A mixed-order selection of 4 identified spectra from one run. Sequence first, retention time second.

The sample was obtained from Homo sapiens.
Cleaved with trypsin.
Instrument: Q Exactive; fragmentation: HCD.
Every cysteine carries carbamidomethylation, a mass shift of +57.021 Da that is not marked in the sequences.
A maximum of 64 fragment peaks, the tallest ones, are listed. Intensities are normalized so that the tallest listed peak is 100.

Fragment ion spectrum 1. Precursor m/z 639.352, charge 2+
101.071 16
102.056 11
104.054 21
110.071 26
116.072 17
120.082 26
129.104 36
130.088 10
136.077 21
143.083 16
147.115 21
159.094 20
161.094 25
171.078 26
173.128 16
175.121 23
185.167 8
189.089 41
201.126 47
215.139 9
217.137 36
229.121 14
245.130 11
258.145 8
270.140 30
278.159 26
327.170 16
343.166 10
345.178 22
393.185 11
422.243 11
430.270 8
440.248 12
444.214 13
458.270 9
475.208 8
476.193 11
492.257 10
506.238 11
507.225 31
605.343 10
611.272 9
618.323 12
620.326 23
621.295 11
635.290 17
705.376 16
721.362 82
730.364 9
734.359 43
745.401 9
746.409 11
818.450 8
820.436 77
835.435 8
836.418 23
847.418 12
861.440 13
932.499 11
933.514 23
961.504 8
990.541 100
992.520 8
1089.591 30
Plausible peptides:
1) STVGLVTLNDMK: very high
Annotation:
  104.054 M immonium
  129.104 y1-H2O
  130.088 y1-NH3
  147.115 y1
  161.094 a2
  171.078 b2-H2O
  189.089 b2
  201.126 internal-TV
  215.139 internal-TL
  270.140 b3-H2O
  278.159 y2
  327.170 b4-H2O
  343.166 internal-LND
  345.178 b4
  393.185 y3
  430.270 a5
  440.248 b5-H2O
  444.214 internal-TLND
  458.270 b5
  507.225 y4
  620.326 y5
  721.362 y6
  820.436 y7
  933.514 y8
  990.541 y9
  1089.591 y10
Eluted at 54.1 min

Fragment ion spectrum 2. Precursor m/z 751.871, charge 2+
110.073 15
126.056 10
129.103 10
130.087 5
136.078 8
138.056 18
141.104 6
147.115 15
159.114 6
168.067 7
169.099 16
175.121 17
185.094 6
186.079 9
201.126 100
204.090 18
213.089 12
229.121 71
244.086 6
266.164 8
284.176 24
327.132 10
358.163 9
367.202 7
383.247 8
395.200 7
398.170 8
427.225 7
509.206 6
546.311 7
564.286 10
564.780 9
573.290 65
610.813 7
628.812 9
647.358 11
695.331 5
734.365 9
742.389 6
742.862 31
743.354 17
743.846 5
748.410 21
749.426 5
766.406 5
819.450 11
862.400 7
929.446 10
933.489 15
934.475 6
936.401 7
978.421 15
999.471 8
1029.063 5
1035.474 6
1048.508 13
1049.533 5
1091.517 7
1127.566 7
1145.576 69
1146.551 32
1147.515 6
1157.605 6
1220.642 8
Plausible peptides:
1) DLEPDNATTYVHK: very high
Annotation:
  110.073 H immonium
  129.103 y1-H2O
  130.087 y1-NH3
  136.078 Y immonium
  147.115 y1
  185.094 internal-PD-CO
  201.126 a2
  213.089 internal-PD
  229.121 b2
  266.164 y2-H2O
  284.176 y2
  327.132 internal-PDN
  358.163 b3
  383.247 y3
  398.170 internal-PDNA
  546.311 y4
  564.286 y10-H2O²⁺
  564.780 y10-NH3²⁺
  573.290 y10²⁺
  628.812 y11-H2O²⁺
  647.358 y5
  742.862 parent-H2O²⁺
  743.354 parent-NH3²⁺
  748.410 y6
  819.450 y7
  933.489 y8
  1048.508 y9
  1127.566 y10-H2O
  1145.576 y10
Eluted at 20.7 min

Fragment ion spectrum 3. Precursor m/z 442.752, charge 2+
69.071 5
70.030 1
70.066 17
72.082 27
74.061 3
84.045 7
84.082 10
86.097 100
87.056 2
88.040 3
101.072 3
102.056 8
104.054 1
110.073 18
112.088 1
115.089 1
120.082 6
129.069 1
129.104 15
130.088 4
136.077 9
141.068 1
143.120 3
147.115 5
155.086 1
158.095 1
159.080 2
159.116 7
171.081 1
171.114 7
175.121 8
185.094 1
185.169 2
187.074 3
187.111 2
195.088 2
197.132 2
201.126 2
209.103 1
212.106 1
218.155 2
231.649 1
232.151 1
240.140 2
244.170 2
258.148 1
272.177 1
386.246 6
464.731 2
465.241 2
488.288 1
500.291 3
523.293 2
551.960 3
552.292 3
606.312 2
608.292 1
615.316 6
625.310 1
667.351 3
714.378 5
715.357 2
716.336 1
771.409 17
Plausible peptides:
1) IGVDNPAAK: very high
Annotation:
  70.066 P immonium
  72.082 V immonium
  84.082 K-NH3 immonium
  86.097 L/I immonium
  87.056 N immonium
  88.040 D immonium
  129.104 y1-H2O
  130.088 y1-NH3
  143.120 a2
  147.115 y1
  171.114 b2
  201.126 y2-NH3
  212.106 internal-NP
  218.155 y2
  240.140 internal-PAA
  386.246 y4
  500.291 y5
  615.316 y6
  667.351 b7
  714.378 y7
  771.409 y8
Eluted at 18.0 min

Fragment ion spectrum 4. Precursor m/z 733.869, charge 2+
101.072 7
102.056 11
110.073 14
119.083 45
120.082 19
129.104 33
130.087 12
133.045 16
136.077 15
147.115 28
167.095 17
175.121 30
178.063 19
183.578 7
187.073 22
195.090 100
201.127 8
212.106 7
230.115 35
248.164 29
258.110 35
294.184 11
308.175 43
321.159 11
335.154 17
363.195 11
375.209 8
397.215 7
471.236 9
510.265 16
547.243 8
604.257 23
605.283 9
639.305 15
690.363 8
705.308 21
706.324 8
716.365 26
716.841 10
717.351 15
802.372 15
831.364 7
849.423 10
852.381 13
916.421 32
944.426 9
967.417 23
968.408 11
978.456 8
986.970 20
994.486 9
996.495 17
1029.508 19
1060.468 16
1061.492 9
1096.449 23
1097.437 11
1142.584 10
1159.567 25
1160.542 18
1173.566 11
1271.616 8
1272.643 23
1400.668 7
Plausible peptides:
1) GHLYMQNSELFK: very high
Annotation:
  101.072 Q immonium
  102.056 E immonium
  110.073 H immonium
  120.082 F immonium
  129.104 y1-H2O
  130.087 y1-NH3
  136.077 Y immonium
  147.115 y1
  167.095 a2
  195.090 b2
  294.184 y2
  308.175 b3
  471.236 b4
  996.495 y8
  1060.468 b9
  1159.567 y9
  1272.643 y10
Eluted at 29.6 min